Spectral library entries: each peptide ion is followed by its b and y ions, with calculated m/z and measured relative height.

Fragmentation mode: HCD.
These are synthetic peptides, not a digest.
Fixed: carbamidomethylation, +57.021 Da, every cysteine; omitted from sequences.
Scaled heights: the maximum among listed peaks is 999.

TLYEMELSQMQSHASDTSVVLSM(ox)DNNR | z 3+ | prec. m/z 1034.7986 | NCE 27
1444.628 ... 223 = y25++
1298.575 ... 612 = y23++
1233.055 ... 452 = y22++
1168.534 ... 621 = y21++
1111.992 ... 999 = y20++
1068.476 ... 196 = y19++
1004.447 ... 199 = y18++
964.452 ... 968 = y8
880.412 ... 178 = b7
865.383 ... 719 = y7
767.328 ... 183 = b6
752.299 ... 776 = y6
665.267 ... 218 = y5
518.232 ... 187 = y4
507.245 ... 238 = b4
378.202 ... 150 = b3
215.139 ... 596 = b2
175.119 ... 243 = y1

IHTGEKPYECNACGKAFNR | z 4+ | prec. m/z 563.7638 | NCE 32
1037.495 ... 58 = y9
923.452 ... 99 = y8
857.893 ... 64 = y14++
852.414 ... 348 = y7
793.846 ... 999 = y13++
745.319 ... 231 = y12++
713.655 ... 65 = y18+++
692.384 ... 400 = y6
667.968 ... 937 = y17+++
663.788 ... 303 = y11++
655.298 ... 74 = b17+++
635.362 ... 49 = y5
634.286 ... 156 = y16+++
599.266 ... 233 = y10++
572.264 ... 159 = y14+++
538.262 ... 82 = b5
529.566 ... 344 = y13+++
519.251 ... 60 = y9++
507.267 ... 600 = y4
462.229 ... 83 = y8++
436.230 ... 210 = y3
426.711 ... 114 = y7++
409.219 ... 39 = b4
352.198 ... 99 = b3
346.696 ... 85 = y6++
318.185 ... 38 = y5++
289.162 ... 41 = y2
251.150 ... 920 = b2
175.119 ... 148 = y1

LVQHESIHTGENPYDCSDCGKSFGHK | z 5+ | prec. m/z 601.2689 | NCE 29
920.441 ... 14 = y8
803.386 ... 16 = b14++
780.814 ... 51 = y13++
760.410 ... 20 = y7
721.855 ... 29 = b13++
699.282 ... 477 = y12++
673.328 ... 999 = b12++
641.769 ... 161 = y11++
616.307 ... 102 = b11++
607.320 ... 25 = b5
575.294 ... 75 = y5
574.269 ... 14 = b15+++
561.753 ... 51 = y10++
553.229 ... 67 = y14+++
551.786 ... 9 = b10++
523.275 ... 18 = b9++
518.237 ... 24 = y9++
488.262 ... 10 = y4
478.277 ... 8 = b4
460.724 ... 24 = y8++
449.221 ... 32 = b12+++
341.218 ... 7 = b3
284.172 ... 8 = y2
213.160 ... 18 = b2
147.113 ... 46 = y1

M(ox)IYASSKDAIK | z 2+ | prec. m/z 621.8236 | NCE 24
1096.534 ... 188 = b10
1095.604 ... 46 = y10
982.520 ... 999 = y9
912.413 ... 117 = b8
819.457 ... 468 = y8
797.386 ... 12 = b7
748.420 ... 295 = y7
661.388 ... 110 = y6
582.259 ... 32 = b5
574.356 ... 30 = y5
548.771 ... 13 = b10++
548.306 ... 29 = y10++
495.227 ... 80 = b4
491.764 ... 205 = y9++
446.261 ... 38 = y4
424.190 ... 303 = b3
410.232 ... 11 = y8++
331.234 ... 127 = y3
261.127 ... 366 = b2
260.197 ... 44 = y2
147.113 ... 181 = y1

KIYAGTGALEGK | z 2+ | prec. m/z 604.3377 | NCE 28
1079.573 ... 289 = y11
1061.563 ... 34 = b11
1004.541 ... 104 = b10
966.489 ... 999 = y10
875.499 ... 58 = b9
803.426 ... 321 = y9
762.414 ... 56 = b8
732.389 ... 335 = y8
691.377 ... 13 = b7
675.367 ... 65 = y7
574.320 ... 103 = y6
540.290 ... 10 = y11++
533.308 ... 19 = b5
531.285 ... 3 = b11++
517.298 ... 36 = y5
502.774 ... 2 = b10++
483.748 ... 24 = y10++
476.287 ... 86 = b4
446.261 ... 107 = y4
438.253 ... 4 = b9++
405.250 ... 111 = b3
381.711 ... 10 = b8++
346.192 ... 3 = b7++
338.187 ... 1 = y7++
333.177 ... 154 = y3
242.186 ... 270 = b2
204.134 ... 409 = y2
147.113 ... 69 = y1

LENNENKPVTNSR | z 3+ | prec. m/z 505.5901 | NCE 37
1158.586 ... 7 = y10
1044.543 ... 29 = y9
915.501 ... 74 = y8
801.458 ... 65 = y7
714.305 ... 2 = b6
701.339 ... 49 = y12++
673.363 ... 999 = y6
670.826 ... 1 = b12++
636.818 ... 66 = y11++
600.262 ... 10 = b5
579.797 ... 33 = y10++
576.310 ... 97 = y5
522.775 ... 11 = y9++
519.764 ... 1 = b9++
477.242 ... 214 = y4
471.220 ... 4 = b4
458.254 ... 17 = y8++
401.233 ... 22 = y7++
376.194 ... 60 = y3
357.177 ... 10 = b3
337.185 ... 39 = y6++
262.151 ... 33 = y2
243.134 ... 111 = b2
239.124 ... 2 = y4++
175.119 ... 38 = y1

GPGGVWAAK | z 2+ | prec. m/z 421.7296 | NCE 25
785.430 ... 7 = y8
696.346 ... 24 = b8
688.378 ... 999 = y7
631.356 ... 132 = y6
625.309 ... 20 = b7
574.335 ... 59 = y5
554.272 ... 17 = b6
475.266 ... 154 = y4
393.219 ... 677 = y8++
368.193 ... 51 = b5
344.692 ... 4 = y7++
316.182 ... 2 = y6++
289.187 ... 78 = y3
287.671 ... 4 = y5++
269.124 ... 40 = b4
218.150 ... 64 = y2
212.103 ... 72 = b3
155.081 ... 283 = b2
147.113 ... 68 = y1

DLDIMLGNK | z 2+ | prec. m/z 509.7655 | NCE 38
790.413 ... 529 = y7
675.386 ... 273 = y6
562.302 ... 621 = y5
431.261 ... 478 = y4
344.145 ... 474 = b3
318.177 ... 603 = y3
261.156 ... 322 = y2
229.118 ... 999 = b2
147.113 ... 635 = y1

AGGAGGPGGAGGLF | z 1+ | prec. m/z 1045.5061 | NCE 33
974.469 ... 7 = y13
917.448 ... 16 = y12
880.427 ... 52 = b13
860.426 ... 10 = y11
789.389 ... 94 = y10
767.343 ... 94 = b12
732.367 ... 216 = y9
710.322 ... 56 = b11
675.346 ... 999 = y8
653.300 ... 173 = b10
582.263 ... 225 = b9
578.293 ... 78 = y7
525.242 ... 173 = b8
521.272 ... 73 = y6
468.220 ... 183 = b7
464.250 ... 45 = y5
371.167 ... 202 = b6
336.192 ... 10 = y3
314.146 ... 63 = b5
279.170 ... 60 = y2
257.124 ... 32 = b4
186.087 ... 94 = b3
166.086 ... 21 = y1
129.066 ... 14 = b2

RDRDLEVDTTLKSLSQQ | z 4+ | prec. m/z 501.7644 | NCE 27
803.462 ... 27 = y7
765.400 ... 135 = b13++
721.884 ... 215 = b12++
690.378 ... 65 = y6
657.836 ... 854 = b11++
619.994 ... 464 = b16+++
610.330 ... 69 = y11++
601.294 ... 492 = b10++
578.307 ... 92 = y15+++
577.307 ... 350 = b15+++
550.770 ... 286 = b9++
548.297 ... 299 = b14+++
543.263 ... 24 = b4
510.602 ... 161 = b13+++
500.246 ... 515 = b8++
481.591 ... 17 = b12+++
442.733 ... 60 = b7++
393.199 ... 78 = b6++
362.167 ... 36 = y3
275.135 ... 31 = y2
272.135 ... 111 = b2
147.076 ... 999 = y1

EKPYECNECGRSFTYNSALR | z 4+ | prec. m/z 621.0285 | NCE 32
1063.955 ... 68 = y17++
1058.526 ... 57 = y9
917.902 ... 73 = y15++
879.864 ... 171 = b14++
837.886 ... 293 = y14++
824.426 ... 133 = y7
780.865 ... 336 = y13++
741.990 ... 72 = y18+++
723.378 ... 288 = y6
716.344 ... 782 = y12++
636.328 ... 307 = y11++
560.315 ... 999 = y5
518.261 ... 102 = b4
446.272 ... 754 = y4
359.240 ... 336 = y3
288.203 ... 215 = y2
258.145 ... 69 = b2
223.640 ... 51 = y4++
175.119 ... 183 = y1

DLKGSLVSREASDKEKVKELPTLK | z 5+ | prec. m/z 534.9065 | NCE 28
872.465 ... 98 = b16++
804.443 ... 130 = b22+++
772.104 ... 220 = y21+++
743.897 ... 140 = b14++
738.409 ... 310 = b20+++
724.086 ... 192 = y19+++
700.715 ... 111 = b19+++
700.424 ... 270 = y6
686.392 ... 502 = y18+++
679.849 ... 497 = b13++
657.701 ... 109 = b18+++
653.369 ... 639 = y17+++
622.336 ... 98 = b12++
615.002 ... 94 = b17+++
614.351 ... 273 = b6
592.866 ... 334 = y10++
581.979 ... 217 = b16+++
578.820 ... 176 = b11++
571.381 ... 187 = y5
543.301 ... 272 = b10++
529.310 ... 519 = y14+++
501.267 ... 153 = b5
496.267 ... 109 = b14+++
464.297 ... 64 = y8++
458.297 ... 999 = y4
438.278 ... 518 = y11+++
361.245 ... 130 = y3
260.197 ... 311 = y2
229.652 ... 482 = y4++
229.118 ... 233 = b2
147.113 ... 519 = y1

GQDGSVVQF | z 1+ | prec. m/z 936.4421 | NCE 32
771.363 ... 53 = b8
643.305 ... 271 = b7
544.236 ... 753 = b6
492.282 ... 34 = y4
445.168 ... 481 = b5
393.213 ... 304 = y3
358.136 ... 410 = b4
301.114 ... 999 = b3
294.145 ... 830 = y2
186.087 ... 671 = b2
166.086 ... 122 = y1